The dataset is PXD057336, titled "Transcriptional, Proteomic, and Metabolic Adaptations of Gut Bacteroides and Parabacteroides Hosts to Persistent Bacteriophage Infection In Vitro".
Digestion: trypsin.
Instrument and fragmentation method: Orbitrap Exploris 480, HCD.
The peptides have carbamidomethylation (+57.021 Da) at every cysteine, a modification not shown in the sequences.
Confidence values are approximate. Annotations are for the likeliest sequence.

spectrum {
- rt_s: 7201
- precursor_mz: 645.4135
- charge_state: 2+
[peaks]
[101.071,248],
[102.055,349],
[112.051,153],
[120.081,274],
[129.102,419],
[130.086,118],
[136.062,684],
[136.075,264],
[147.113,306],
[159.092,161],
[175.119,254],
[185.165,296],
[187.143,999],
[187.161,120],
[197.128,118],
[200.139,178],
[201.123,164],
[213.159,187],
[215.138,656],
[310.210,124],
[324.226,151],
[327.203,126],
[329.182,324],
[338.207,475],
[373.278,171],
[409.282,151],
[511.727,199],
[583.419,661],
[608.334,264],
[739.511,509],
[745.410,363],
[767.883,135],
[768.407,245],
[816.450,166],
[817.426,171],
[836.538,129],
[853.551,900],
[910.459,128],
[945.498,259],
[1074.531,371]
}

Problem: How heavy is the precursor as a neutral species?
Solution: A neutral mass of 1288.812 Da follows from (m/z − 1.00728) × 2.

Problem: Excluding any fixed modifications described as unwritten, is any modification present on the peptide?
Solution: Yes, the following: cyclisation to pyroglutamate on the N-terminus.

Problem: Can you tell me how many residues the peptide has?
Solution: It has 12 residues.

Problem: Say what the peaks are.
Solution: 853.551 y8 | 583.419 y5 | 739.511 y7 | 338.207 b3 | 129.102 y1-18 | 147.113 y1 | 608.334 b6 | 101.071 imm(Q) | 373.278 y3 | 324.226 internal PIL | 836.538 y8-17 | 327.203 internal LVN | 310.210 a3 | 130.086 y1-17 | 197.128 a2

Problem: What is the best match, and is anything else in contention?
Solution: (pyro)-QLLVNGVPILIK, very high

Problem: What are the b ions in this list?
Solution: b3 and b6.

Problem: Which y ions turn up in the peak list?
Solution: y1, y3, y5, y7 and y8.

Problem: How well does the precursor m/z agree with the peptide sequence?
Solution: +0.5 ppm, based on a calculated m/z of 645.4132.

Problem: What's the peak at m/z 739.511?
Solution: You are looking at y7 at m/z 739.511, which corresponds to the last 7 residues (GVPILIK), charge 1+.